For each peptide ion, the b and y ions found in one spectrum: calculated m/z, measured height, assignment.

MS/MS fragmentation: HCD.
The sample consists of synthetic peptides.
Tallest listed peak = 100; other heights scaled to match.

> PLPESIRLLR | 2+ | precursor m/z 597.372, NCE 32
175.119 29 "y1"
211.144 17 "b2"
288.203 2 "y2"
379.256 10 "y6^2+"
401.287 3 "y3"
437.239 2 "b4"
492.303 100 "y8^2+"
548.846 16 "y9^2+"
757.504 3 "y6"
793.457 2 "b7"
886.547 1 "y7"
906.541 2 "b8"
983.600 25 "y8"
1019.625 12 "b9"

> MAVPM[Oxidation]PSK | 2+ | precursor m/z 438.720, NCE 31
147.113 9 "y1"
203.085 91 "b2"
234.145 6 "y2"
288.147 16 "y5^2+"
302.153 11 "b3"
331.198 100 "y3"
337.681 4 "y6^2+"
478.233 8 "y4"
575.286 99 "y5"
674.354 18 "y6"
745.391 13 "y7"

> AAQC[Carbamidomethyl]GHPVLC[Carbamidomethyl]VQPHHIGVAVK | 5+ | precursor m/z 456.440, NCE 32
143.081 59 "b2"
147.113 100 "y1"
246.181 33 "y2"
317.218 42 "y3"
362.229 11 "y7^2+"
430.759 55 "y8^2+"
473.308 55 "y5"
479.285 57 "y9^2+"
586.392 16 "y6"
672.864 15 "y12^2+"
723.451 86 "y7"
729.406 15 "y13^2+"
827.466 12 "y15^2+"
860.510 11 "y8"
957.563 48 "y9"

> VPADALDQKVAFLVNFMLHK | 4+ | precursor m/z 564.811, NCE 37
147.113 19 "y1"
197.128 16 "b2"
284.172 86 "y2"
383.193 10 "b4"
395.207 8 "y6^2+"
397.256 44 "y3"
440.250 11 "y11^3+"
444.742 9 "y7^2+"
469.751 10 "b9^2+"
528.296 46 "y4"
554.803 8 "b11^2+"
567.314 18 "b6"
628.338 9 "b12^2+"
675.365 67 "y5"
682.341 19 "b7"
789.408 100 "y6"
810.399 9 "b8"
888.476 46 "y7"
938.494 13 "b9"
1001.560 22 "y8"
1148.629 11 "y9"
1219.666 13 "y10"
1318.734 10 "y11"

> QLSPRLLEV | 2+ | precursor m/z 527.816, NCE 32
118.086 20 "y1"
242.150 11 "b2"
247.129 3 "y2"
329.182 4 "b3"
360.213 1 "y3"
363.729 1 "y6^2+"
469.277 17 "b8^2+"
582.336 1 "b5"
629.398 3 "y5"
695.420 2 "b6"
726.451 38 "y6"
808.504 4 "b7"
813.483 100 "y7"
926.567 11 "y8"
937.547 7 "b8"

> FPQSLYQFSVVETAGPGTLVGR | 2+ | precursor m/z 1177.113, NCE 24
175.119 15 "y1"
232.140 33 "y2"
373.187 14 "b3"
444.293 13 "y4"
573.303 29 "b5"
699.415 46 "y7"
736.366 25 "b6"
756.436 82 "y8"
827.473 35 "y9"
864.425 38 "b7"
928.521 35 "y10"
1011.493 40 "b8"
1057.564 70 "y11"
1098.526 12 "b9"
1156.632 100 "y12"
1197.594 27 "b10"
1255.700 31 "y13"
1296.662 39 "b11"
1342.733 79 "y14"
1489.801 55 "y15"
1597.790 21 "b14"
1617.859 26 "y16"
1780.923 41 "y17"